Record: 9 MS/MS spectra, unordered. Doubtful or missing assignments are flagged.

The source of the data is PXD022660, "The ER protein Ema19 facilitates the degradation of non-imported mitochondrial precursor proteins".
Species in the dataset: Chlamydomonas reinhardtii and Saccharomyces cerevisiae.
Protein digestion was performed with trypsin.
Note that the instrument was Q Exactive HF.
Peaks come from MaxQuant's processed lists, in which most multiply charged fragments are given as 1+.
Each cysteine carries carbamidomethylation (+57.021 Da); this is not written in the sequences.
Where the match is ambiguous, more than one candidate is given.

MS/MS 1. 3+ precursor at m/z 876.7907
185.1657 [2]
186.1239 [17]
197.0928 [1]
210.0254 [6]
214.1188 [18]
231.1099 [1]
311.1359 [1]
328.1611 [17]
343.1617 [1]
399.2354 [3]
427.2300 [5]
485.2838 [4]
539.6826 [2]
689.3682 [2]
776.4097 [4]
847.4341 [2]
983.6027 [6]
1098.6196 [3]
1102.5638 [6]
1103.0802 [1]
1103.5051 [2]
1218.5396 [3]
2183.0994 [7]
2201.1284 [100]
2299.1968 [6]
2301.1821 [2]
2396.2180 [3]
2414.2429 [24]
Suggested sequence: NVNVPTSFNGERVDDVQLVQLQR selected as M+1, probability 0.60
What each peak is: 983.6027 (y8), 1098.6196 (y9), 2201.1284 (y19), 2414.2429 (y21), 214.1188 (b2), 328.1611 (b3), 427.2300 (b4), 399.2354 (y3-NH3), 2396.2180 (y21-H2O), 197.0928 (b2-NH3), 311.1359 (b3-NH3), 186.1239 (a2), 343.1617 (int(DVQ))

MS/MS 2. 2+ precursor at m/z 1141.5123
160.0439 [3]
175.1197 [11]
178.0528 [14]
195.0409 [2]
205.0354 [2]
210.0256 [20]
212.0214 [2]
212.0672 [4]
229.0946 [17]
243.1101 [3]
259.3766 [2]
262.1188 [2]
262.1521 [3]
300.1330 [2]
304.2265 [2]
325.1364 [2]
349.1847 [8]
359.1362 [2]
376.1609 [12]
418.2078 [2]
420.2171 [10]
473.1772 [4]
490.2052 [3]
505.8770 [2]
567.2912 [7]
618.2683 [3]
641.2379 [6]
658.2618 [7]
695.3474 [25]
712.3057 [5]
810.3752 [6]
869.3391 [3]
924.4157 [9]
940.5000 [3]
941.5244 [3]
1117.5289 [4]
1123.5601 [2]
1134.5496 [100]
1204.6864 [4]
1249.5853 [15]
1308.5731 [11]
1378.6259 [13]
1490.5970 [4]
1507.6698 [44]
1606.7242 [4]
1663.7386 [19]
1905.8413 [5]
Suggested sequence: NNFNQGVEEDPLNDQFASSR selected as M+1, probability 0.99
Bonds covered: 17 of 19 | Taxon: Saccharomyces cerevisiae | Residues the ladder does not order: P11-L12
What each peak is: 175.1197 (y1), 262.1521 (y2), 349.1847 (y3), 420.2171 (y4), 567.2912 (y5), 695.3474 (y6), 810.3752 (y7), 924.4157 (y8), 1134.5496 (y10), 1249.5853 (y11), 1378.6259 (y12), 1507.6698 (y13), 1606.7242 (y14), 1663.7386 (y15), 1905.8413 (y17), 229.0946 (b2), 376.1609 (b3), 490.2052 (b4), 618.2683 (b5), 1117.5289 (y10-NH3), 212.0672 (b2-NH3), 359.1362 (b3-NH3), 473.1772 (b4-NH3), 658.2618 (b6-NH3), 243.1101 (int(NQ)), 262.1188 (int(NF)), 300.1330 (int(NQG))

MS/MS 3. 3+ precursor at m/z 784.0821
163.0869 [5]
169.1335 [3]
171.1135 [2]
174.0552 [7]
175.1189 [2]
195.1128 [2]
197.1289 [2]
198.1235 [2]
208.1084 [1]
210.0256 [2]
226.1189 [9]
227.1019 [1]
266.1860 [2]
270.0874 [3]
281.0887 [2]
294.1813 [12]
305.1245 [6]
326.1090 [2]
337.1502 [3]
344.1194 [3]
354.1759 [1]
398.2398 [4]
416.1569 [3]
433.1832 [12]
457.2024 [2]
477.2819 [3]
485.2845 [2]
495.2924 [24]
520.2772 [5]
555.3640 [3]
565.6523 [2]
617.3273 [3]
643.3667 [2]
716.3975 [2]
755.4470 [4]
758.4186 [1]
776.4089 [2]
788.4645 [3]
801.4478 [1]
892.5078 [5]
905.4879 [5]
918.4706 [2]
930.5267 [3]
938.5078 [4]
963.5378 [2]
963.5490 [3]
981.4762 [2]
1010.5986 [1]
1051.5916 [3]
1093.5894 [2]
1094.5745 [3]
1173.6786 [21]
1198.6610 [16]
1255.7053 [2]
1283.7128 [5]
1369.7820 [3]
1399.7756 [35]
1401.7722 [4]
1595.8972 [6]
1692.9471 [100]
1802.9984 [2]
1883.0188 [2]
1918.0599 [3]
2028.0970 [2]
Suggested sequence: W(kyn)NQPQPPVPEPIAHLFPPGPK, probability 0.90
Bonds covered: 11 of 20 | Taxon: Saccharomyces cerevisiae | Residues the ladder does not order: W1-N2, P4-Q5, P7-V8, P9-E10, P11-I12, L15-F16, P18-K21
What each peak is: 398.2398 (y4), 495.2924 (y5), 755.4470 (y7), 892.5078 (y8), 963.5378 (y9), 1173.6786 (y11), 1399.7756 (y13), 1595.8972 (y15), 1692.9471 (y16), 1918.0599 (y18), 305.1245 (b2), 433.1832 (b3), 1802.9984 (y17-H2O), 2028.0970 (y19-H2O), 416.1569 (b3-NH3), 163.0869 (a1), 169.1335 (int(PV-CO)), 195.1128 (int(PP)), 197.1289 (int(PV)), 198.1235 (int(QP-CO)), 226.1189 (int(QP)), 227.1019 (int(PE)), 294.1813 (int(PPV)), 354.1759 (int(QPQ)), 520.2772 (int(PPVPE)), 617.3273 (int(PPVPEP))

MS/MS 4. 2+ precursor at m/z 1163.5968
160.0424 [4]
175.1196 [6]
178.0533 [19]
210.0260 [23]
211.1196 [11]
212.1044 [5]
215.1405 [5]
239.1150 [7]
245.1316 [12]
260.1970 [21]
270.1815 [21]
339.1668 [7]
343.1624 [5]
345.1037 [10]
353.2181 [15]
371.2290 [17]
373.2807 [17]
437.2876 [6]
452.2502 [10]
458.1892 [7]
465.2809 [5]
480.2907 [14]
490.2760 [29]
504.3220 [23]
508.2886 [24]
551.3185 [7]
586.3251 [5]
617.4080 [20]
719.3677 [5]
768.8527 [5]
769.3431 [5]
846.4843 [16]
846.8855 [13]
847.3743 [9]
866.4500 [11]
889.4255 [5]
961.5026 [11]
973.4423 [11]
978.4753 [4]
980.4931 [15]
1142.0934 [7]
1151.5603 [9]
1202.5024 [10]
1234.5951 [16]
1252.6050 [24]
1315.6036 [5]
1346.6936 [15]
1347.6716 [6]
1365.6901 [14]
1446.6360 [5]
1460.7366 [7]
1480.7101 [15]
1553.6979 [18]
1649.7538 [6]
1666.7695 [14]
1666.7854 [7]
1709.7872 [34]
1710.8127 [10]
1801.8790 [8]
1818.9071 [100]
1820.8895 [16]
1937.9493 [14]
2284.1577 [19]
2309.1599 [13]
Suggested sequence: (carb)-IITHPNFNGNTLDNDIMLIK, probability 0.80
What each peak is: 260.1970 (y2), 373.2807 (y3), 504.3220 (y4), 617.4080 (y5), 961.5026 (y8), 1346.6936 (y12), 1460.7366 (y13), 1818.9071 (y16), 270.1815 (b2), 371.2290 (b3), 508.2886 (b4), 866.4500 (b7), 980.4931 (b8), 1151.5603 (b10), 1252.6050 (b11), 1365.6901 (b12), 1480.7101 (b13), 1709.7872 (b15), 1801.8790 (y16-NH3), 1937.9493 (y17-H2O), 353.2181 (b3-H2O), 490.2760 (b4-H2O), 1234.5951 (b11-H2O), 1347.6716 (b12-H2O), 846.8855 (b15-NH3++), 480.2907 (a4), 211.1196 (int(TH-CO)), 212.1044 (int(PN)), 215.1405 (int(IT)), 239.1150 (int(TH)), 245.1316 (int(IM)), 343.1624 (int(LDN)), 345.1037 (int(DND)), 458.1892 (int(LDND))

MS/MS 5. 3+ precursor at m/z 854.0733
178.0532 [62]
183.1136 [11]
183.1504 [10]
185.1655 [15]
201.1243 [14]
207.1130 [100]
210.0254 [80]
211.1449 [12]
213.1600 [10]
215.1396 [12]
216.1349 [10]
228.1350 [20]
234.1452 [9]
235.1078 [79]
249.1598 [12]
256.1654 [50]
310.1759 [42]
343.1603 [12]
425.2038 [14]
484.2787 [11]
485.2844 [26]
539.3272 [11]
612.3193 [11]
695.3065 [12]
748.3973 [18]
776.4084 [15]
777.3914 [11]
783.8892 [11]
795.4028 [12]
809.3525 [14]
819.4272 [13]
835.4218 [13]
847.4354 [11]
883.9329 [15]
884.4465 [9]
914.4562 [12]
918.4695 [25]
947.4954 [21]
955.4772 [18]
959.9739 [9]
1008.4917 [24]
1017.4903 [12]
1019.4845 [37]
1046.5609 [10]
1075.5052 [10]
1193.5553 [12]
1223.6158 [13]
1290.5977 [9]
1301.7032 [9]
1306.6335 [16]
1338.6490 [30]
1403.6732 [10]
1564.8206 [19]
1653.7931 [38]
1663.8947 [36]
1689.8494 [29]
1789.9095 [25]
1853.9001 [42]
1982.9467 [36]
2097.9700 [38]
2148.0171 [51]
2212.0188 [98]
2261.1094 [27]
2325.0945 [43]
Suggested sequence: AYLNDESLSYIRDPLNGQEM(ox)SK selected as M+1, probability 0.98
Bonds covered: 14 of 21 | Taxon: Saccharomyces cerevisiae | Residues the ladder does not order: A1-Y2, R12-D13, P14-L15, G17-M20, S21-K22
What each peak is: 234.1452 (y2), 695.3065 (y6), 809.3525 (y7), 1019.4845 (y9), 1290.5977 (y11), 1403.6732 (y12), 783.8892 (y13++), 1653.7931 (y14), 883.9329 (y15++), 1853.9001 (y16), 1982.9467 (y17), 2097.9700 (y18), 2212.0188 (y19), 2325.0945 (y20), 235.1078 (b2), 216.1349 (y2-H2O), 1789.9095 (y16-CH4SO), 918.4695 (y16-H2O++), 2148.0171 (y19-CH4SO), 2261.1094 (y20-CH4SO), 207.1130 (a2), 183.1136 (int(SL-H2O)), 183.1504 (int(PL-CO)), 201.1243 (int(SL)), 211.1449 (int(PL)), 228.1350 (int(LN)), 343.1603 (int(LND))

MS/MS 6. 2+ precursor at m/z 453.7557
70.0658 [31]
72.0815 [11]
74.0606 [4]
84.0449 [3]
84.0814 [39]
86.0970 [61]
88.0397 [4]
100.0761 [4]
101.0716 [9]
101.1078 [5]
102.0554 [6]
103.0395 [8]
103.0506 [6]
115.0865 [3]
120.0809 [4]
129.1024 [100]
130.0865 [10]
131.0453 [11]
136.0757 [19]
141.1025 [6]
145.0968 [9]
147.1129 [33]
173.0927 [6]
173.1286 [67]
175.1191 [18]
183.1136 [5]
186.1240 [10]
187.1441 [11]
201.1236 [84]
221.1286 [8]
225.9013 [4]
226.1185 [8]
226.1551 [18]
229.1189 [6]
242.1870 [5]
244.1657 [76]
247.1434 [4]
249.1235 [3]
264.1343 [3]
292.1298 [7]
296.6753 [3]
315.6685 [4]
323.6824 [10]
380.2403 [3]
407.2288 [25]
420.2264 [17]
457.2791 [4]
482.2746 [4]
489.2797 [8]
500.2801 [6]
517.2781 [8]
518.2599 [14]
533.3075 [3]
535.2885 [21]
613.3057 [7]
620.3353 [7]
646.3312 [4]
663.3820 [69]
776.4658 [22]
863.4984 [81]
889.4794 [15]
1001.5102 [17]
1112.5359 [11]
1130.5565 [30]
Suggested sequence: (carb)-SLKQYPK, probability 0.90
Bonds covered: 6 of 6 | Taxon: Saccharomyces cerevisiae | Residues the ladder does not order: none
What each peak is: 147.1129 (y1), 244.1657 (y2), 407.2288 (y3), 535.2885 (y4), 663.3820 (y5), 776.4658 (y6), 131.0453 (b1), 500.2801 (b4), 129.1024 (y1-H2O), 130.0865 (y1-NH3), 226.1551 (y2-H2O), 517.2781 (y4-H2O), 518.2599 (y4-NH3), 323.6824 (y5-NH3++), 226.1185 (b2-H2O), 482.2746 (b4-H2O), 103.0506 (a1), 420.2264 (int(KQY)), 533.3075 (int(LKQY)), 70.0658 (P immonium), 84.0449 (Q-NH3 immonium), 84.0814 (K-NH3 immonium), 86.0970 (L/I immonium), 101.0716 (Q immonium), 101.1078 (K immonium), 136.0757 (Y immonium)

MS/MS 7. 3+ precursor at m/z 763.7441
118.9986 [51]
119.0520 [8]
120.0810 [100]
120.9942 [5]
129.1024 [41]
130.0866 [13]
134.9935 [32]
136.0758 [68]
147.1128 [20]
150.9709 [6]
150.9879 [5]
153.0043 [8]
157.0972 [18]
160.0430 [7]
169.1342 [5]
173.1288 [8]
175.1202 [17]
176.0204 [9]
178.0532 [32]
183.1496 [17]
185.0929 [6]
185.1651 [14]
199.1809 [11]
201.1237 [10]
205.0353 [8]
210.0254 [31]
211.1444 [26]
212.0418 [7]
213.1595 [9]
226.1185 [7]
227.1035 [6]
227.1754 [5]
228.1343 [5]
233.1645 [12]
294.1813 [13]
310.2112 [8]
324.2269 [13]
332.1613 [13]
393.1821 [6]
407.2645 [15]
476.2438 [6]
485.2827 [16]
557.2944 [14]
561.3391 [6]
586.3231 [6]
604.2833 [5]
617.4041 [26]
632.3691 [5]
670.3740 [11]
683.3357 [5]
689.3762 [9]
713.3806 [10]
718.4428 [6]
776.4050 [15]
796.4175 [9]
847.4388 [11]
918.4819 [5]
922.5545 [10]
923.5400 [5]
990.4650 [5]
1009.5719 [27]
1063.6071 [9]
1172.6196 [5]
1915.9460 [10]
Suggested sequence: (carb)-ILKEEGIGSFYSGFTPILFK, probability 0.70; alternatively ILK(carb)EEGIGSFYSGFTPILFK, probability 0.05
These differ only in where the modification sits.
What each peak is (first sequence): 147.1128 (y1), 294.1813 (y2), 407.2645 (y3), 617.4041 (y5), 718.4428 (y6), 922.5545 (y8), 1009.5719 (y9), 1172.6196 (y10), 157.0972 (b1), 713.3806 (b6), 130.0866 (y1-NH3), 129.1024 (a1), 228.1343 (int(GIG)), 324.2269 (int(PIL)), 120.0810 (F immonium), 136.0758 (Y immonium)

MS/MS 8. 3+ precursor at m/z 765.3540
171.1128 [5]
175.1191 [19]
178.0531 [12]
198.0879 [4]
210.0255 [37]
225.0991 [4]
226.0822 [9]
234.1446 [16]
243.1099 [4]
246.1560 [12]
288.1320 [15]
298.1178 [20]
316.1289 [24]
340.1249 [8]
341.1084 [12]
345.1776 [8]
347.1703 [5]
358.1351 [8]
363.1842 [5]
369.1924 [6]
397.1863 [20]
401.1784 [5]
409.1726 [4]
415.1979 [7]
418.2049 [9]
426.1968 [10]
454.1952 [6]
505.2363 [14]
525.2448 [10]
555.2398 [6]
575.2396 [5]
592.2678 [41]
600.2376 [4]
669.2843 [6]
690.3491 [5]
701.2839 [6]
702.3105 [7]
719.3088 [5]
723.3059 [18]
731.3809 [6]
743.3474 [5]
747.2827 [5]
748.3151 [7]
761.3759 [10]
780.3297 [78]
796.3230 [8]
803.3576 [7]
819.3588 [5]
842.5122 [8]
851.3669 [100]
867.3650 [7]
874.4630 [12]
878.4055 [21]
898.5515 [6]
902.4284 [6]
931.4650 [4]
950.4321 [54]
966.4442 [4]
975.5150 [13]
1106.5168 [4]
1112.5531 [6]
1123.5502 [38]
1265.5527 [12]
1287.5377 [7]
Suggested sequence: FAAYTGPASGNSDGGGDRARGGPR, probability 0.20; alternatively EFEVSYDNFINHQNPHFR selected as M+1, probability 0.10
The fragments do not clearly separate these candidates.
What each peak is (first sequence): 175.1191 (y1), 369.1924 (y4-NH3), 761.3759 (b8-H2O)

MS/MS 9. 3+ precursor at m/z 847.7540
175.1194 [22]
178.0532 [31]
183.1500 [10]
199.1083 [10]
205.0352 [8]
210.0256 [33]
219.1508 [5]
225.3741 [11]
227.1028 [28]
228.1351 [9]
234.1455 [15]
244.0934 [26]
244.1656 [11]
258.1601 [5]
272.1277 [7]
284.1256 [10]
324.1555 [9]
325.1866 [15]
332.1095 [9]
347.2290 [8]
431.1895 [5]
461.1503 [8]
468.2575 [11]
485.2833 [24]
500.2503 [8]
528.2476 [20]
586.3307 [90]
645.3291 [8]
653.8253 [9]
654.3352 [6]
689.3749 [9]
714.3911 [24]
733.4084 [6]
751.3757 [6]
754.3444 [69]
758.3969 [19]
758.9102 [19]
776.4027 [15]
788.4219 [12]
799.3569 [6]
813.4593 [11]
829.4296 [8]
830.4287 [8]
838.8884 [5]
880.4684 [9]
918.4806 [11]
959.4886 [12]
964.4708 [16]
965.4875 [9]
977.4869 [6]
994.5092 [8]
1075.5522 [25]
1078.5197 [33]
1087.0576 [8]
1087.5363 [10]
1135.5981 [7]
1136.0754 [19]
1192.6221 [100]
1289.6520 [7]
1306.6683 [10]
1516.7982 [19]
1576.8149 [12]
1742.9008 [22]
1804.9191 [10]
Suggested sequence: AAEPPEGFPEPLNPTNFKEELSK, probability 0.99
Bonds covered: 11 of 22 | Taxon: Saccharomyces cerevisiae | Residues the ladder does not order: A1-E3, P5-F8, P9-E10, P11-L12, P14-T15, K18-E20, S22-K23
What each peak is: 234.1455 (y2), 347.2290 (y3), 733.4084 (y6), 880.4684 (y7), 994.5092 (y8), 1192.6221 (y10), 1306.6683 (y11), 653.8253 (y11++), 1516.7982 (y13), 758.9102 (y13++), 1742.9008 (y15), 1087.0576 (y19++), 272.1277 (b3), 799.3569 (b8), 977.4869 (y8-NH3), 1289.6520 (y11-NH3), 645.3291 (y11-NH3++), 965.4875 (y17-NH3++), 1078.5197 (y19-NH3++), 284.1256 (int(PEG)), 324.1555 (int(EPP)), 325.1866 (int(PLN)), 431.1895 (int(PEGF)), 528.2476 (int(PPEGF))